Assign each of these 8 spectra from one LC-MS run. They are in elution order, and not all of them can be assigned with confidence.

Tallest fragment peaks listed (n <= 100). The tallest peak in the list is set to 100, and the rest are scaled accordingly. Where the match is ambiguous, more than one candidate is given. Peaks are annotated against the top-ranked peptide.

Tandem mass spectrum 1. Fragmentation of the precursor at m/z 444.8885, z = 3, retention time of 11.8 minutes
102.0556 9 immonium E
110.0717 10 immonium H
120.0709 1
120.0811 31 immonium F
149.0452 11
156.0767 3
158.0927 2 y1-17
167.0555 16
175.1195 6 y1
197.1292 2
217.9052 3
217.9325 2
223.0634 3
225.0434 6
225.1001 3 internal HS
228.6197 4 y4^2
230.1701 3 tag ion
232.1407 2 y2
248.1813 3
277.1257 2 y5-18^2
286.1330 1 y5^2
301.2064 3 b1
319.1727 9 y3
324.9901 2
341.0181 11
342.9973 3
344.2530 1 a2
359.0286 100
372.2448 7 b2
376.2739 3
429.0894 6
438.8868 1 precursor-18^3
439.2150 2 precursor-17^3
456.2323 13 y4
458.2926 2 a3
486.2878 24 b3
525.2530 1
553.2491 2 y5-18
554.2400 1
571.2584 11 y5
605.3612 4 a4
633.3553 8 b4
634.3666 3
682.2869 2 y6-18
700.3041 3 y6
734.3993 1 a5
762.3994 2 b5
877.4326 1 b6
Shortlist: {"(+229.16)-AANFEN(+0.98)HSGR": "firm, 99%"}
Modified residues: a TMT 6/10/11-plex tag on the N-terminus and deamidation on N6; Elemental formula: C53[13C]4H86N17[15N]O19; Order not fixed by the main ion series: none

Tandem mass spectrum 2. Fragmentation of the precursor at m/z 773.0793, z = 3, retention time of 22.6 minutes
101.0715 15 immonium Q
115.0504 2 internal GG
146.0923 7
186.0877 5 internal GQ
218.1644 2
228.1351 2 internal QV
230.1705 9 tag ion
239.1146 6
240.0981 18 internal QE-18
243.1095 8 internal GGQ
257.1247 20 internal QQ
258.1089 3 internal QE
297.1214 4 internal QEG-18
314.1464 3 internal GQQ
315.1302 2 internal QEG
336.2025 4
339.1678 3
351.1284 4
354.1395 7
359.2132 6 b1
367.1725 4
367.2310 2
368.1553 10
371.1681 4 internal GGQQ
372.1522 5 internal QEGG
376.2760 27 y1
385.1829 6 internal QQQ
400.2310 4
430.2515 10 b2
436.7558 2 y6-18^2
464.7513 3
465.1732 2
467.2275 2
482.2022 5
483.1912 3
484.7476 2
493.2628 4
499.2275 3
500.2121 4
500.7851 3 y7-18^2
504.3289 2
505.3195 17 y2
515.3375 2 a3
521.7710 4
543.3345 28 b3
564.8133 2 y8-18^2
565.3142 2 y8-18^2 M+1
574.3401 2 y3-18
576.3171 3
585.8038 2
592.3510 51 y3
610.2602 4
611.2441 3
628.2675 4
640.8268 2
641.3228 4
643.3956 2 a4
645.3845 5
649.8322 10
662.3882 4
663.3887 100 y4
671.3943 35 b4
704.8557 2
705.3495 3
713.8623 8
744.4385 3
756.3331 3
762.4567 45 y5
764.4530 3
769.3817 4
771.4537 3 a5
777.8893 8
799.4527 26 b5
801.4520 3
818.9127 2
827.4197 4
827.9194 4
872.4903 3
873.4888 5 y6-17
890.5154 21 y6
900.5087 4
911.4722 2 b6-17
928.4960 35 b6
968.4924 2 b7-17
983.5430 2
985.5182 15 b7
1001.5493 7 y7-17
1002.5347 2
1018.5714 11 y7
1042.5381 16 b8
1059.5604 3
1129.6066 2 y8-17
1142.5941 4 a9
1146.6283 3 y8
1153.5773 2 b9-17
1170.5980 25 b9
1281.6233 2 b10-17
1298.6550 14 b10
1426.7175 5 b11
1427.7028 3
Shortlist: {"(+229.16)-EALQQEGGQQQQVASEK(+229.16) selected as M+1": "firm, 99%"}
Modified residues: a TMT 6/10/11-plex tag on the N-terminus and a TMT 6/10/11-plex tag on K17; Elemental formula: C91[13C]8H164N26[15N]2O35; Order not fixed by the main ion series: none

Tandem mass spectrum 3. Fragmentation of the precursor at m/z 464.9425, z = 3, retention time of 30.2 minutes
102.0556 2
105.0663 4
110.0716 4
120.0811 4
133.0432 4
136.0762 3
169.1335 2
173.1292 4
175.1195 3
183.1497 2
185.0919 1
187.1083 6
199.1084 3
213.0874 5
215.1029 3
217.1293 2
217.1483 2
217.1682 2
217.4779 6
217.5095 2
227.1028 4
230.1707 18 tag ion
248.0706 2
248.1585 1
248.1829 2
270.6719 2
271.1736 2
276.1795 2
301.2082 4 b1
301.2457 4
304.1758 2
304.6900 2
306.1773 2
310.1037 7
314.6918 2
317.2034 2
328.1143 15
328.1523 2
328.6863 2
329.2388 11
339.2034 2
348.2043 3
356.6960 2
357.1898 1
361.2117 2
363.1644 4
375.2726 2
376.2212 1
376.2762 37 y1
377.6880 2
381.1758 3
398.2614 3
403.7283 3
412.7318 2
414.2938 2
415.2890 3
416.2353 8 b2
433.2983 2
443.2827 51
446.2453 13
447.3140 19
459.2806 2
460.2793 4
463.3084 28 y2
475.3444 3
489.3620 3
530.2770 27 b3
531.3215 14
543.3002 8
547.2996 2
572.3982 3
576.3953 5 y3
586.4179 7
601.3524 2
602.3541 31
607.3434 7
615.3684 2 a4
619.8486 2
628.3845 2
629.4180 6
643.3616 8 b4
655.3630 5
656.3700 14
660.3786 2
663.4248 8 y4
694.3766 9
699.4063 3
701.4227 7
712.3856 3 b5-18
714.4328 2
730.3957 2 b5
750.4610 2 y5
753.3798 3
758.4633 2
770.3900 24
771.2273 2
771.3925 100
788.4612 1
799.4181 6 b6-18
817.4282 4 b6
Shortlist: {"(+229.16)-AN(+0.98)NLSSLSK(+229.16)": "good, 95%"}
Modified residues: a TMT 6/10/11-plex tag on the N-terminus, deamidation on N2 and a TMT 6/10/11-plex tag on K9; Elemental formula: C54[13C]8H107N13[15N]2O20; Order not fixed by the main ion series: none

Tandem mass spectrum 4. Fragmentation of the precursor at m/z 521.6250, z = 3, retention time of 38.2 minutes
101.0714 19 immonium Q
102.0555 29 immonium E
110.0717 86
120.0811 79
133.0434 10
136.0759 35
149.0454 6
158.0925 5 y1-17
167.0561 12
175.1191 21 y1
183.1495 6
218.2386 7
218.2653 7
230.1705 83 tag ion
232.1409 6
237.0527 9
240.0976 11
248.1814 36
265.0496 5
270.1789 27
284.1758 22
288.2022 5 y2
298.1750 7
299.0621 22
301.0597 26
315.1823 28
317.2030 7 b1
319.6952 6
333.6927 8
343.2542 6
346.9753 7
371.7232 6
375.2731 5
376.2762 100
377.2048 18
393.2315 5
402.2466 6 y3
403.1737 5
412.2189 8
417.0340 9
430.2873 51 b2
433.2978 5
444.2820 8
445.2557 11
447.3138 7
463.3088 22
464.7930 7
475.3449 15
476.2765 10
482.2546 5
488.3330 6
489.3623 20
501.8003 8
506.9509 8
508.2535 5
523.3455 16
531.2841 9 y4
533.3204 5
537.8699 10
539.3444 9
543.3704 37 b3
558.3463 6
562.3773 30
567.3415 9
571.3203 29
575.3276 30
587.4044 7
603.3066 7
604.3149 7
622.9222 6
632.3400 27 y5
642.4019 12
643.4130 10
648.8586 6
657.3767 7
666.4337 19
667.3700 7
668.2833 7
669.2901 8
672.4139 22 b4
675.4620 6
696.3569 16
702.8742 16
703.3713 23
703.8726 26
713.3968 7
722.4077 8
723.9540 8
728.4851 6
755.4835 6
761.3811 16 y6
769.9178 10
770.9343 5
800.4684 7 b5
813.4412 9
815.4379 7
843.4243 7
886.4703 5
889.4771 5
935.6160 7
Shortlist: {"(+229.16)-SLLEQETENLR selected as M+2": "good, 90%"}
Modified residues: a TMT 6/10/11-plex tag on the N-terminus; Elemental formula: C63[13C]4H114N17[15N]O24; Order not fixed by the main ion series: none

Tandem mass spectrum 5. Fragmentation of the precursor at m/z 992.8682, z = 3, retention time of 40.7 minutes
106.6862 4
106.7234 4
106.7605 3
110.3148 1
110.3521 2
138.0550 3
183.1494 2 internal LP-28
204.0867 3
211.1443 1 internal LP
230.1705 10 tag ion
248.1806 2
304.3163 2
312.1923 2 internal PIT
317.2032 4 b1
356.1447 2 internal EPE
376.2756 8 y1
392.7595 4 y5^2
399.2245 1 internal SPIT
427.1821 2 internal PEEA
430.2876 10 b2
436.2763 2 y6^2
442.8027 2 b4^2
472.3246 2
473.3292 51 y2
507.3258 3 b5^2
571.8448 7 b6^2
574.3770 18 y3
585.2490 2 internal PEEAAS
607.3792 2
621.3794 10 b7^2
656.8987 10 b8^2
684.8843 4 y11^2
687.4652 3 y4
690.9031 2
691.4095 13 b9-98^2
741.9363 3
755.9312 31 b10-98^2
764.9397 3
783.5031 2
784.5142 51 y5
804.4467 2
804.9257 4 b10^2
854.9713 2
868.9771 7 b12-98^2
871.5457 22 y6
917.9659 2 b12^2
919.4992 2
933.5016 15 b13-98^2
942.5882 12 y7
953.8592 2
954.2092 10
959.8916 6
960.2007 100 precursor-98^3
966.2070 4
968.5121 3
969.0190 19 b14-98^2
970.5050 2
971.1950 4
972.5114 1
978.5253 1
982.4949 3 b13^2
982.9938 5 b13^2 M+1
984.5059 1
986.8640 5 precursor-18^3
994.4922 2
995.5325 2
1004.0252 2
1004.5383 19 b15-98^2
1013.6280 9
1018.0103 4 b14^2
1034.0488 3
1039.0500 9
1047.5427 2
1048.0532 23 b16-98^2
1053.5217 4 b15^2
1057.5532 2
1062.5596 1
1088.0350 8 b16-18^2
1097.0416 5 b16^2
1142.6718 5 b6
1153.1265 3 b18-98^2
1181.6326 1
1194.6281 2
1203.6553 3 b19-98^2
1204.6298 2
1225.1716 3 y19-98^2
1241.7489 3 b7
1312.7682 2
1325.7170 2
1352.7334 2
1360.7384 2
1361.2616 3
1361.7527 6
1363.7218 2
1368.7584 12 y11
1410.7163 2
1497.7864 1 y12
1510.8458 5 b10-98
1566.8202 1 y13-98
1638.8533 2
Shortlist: {"(+229.16)-SLPK(+229.16)EEVAS(+79.97)EPEEAASPITPK(+229.16)": "firm, 99%"}
Modified residues: a TMT 6/10/11-plex tag on the N-terminus, a TMT 6/10/11-plex tag on K4, phosphorylation on S9 and a TMT 6/10/11-plex tag on K21; Elemental formula: C120[13C]12H218N26[15N]3O45P; Order not fixed by the main ion series: P3-K4, P11-E12

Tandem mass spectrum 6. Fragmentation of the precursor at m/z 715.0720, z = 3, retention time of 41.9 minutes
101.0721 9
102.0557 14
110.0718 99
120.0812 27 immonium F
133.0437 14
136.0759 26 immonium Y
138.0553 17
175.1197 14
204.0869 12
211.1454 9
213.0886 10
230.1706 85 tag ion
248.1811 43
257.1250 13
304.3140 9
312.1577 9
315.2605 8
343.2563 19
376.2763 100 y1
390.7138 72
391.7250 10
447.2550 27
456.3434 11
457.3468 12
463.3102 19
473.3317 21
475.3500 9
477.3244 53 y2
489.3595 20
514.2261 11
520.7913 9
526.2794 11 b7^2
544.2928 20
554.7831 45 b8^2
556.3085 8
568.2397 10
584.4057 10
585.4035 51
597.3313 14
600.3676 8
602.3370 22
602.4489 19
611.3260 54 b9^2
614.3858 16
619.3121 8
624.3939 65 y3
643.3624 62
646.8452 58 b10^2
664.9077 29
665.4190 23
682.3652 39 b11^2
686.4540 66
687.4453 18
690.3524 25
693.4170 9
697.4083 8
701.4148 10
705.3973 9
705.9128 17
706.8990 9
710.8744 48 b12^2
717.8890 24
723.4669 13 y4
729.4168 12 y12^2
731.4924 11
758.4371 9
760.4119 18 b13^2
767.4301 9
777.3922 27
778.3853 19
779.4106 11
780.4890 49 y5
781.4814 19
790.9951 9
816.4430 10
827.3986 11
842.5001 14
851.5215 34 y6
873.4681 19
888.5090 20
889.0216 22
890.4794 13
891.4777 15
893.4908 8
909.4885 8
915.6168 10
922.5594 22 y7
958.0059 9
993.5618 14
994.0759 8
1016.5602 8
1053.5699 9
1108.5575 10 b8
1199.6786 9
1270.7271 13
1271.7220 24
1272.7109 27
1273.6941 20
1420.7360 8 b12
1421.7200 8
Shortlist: {"(+229.16)-RAN(+0.98)NTTYGLAAGVFTK(+229.16)": "tentative, 55%", "(+229.16)-RANN(+0.98)TTYGLAAGVFTK(+229.16)": "tentative, 40%"}
Positional isomers that this scan does not fully resolve.

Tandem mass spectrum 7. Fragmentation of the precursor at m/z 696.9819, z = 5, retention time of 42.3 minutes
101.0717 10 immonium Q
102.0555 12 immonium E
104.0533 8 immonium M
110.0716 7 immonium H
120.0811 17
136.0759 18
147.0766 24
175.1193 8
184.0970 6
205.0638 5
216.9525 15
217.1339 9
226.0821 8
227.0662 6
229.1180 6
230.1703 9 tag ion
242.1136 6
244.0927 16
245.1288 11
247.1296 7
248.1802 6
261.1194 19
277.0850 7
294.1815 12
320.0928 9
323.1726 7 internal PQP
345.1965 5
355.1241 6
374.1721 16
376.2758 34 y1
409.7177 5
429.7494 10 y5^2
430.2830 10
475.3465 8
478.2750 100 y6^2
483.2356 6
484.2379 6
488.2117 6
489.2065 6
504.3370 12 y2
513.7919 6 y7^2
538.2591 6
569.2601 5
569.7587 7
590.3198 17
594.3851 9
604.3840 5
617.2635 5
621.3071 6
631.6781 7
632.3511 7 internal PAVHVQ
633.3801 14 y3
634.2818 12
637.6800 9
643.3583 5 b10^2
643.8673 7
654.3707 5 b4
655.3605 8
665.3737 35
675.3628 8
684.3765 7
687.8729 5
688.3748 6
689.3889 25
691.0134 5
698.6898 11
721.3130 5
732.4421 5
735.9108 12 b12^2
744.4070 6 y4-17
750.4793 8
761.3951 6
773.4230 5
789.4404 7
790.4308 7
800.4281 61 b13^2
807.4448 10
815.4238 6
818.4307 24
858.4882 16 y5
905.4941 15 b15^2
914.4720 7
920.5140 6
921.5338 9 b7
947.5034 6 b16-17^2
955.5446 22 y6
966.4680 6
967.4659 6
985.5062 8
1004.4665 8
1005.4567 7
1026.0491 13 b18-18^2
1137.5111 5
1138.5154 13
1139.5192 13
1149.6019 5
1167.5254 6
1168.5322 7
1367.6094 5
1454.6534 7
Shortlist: {"(+229.16)-QAPQPAVHVQGQEPLTASMLAAAPPQEQK(+229.16)": "good, 90%"}
Modified residues: a TMT 6/10/11-plex tag on the N-terminus and a TMT 6/10/11-plex tag on K29; Elemental formula: C147[13C]8H252N40[15N]2O46S; Order not fixed by the main ion series: Q1-Q4, P5-V7, H8-Q10, G11-Q12, P14-L15, T16-A22, P25-Q26

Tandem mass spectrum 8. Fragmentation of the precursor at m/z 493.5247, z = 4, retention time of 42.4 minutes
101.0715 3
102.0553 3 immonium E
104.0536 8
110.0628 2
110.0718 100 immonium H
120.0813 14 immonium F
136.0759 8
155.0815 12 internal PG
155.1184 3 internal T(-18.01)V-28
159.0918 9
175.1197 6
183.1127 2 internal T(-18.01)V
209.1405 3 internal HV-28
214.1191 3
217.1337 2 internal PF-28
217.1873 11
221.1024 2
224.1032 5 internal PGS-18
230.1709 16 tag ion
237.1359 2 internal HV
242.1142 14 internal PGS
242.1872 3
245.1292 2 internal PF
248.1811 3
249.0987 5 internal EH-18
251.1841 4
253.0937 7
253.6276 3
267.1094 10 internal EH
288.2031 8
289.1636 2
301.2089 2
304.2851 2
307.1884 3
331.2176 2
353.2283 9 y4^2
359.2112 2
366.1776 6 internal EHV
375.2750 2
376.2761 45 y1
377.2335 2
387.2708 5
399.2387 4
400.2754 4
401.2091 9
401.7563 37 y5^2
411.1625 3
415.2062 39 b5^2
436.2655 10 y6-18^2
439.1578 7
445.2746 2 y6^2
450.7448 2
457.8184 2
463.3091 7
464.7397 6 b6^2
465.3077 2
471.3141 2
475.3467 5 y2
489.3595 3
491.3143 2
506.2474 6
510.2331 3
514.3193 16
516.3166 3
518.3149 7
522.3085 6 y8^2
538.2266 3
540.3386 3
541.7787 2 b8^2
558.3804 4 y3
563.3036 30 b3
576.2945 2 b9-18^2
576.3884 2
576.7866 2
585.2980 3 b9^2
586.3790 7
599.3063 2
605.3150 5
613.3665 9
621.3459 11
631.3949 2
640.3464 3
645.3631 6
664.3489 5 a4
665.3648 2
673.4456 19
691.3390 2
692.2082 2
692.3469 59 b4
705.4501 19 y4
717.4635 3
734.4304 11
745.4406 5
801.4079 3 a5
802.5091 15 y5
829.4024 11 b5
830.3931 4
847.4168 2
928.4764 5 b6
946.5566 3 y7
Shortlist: {"(+229.16)-FADEHVPGSPFT(-18.01)VK(+229.16)": "good, 90%"}
Modified residues: a TMT 6/10/11-plex tag on the N-terminus, dehydration on T12 and a TMT 6/10/11-plex tag on K14; Elemental formula: C87[13C]8H141N19[15N]2O24; Order not fixed by the main ion series: F1-D3

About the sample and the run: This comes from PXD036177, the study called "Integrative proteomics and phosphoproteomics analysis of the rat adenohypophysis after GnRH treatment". Organism(s): Rattus norvegicus. Recorded for this sample: material: adenohypophysis; multiplexed conditions: negative control and GnRH (gonadorelin) treated. Proteolysis: trypsin. The peptide ions were fragmented by HCD; the mass spectrometer was Q Exactive HF.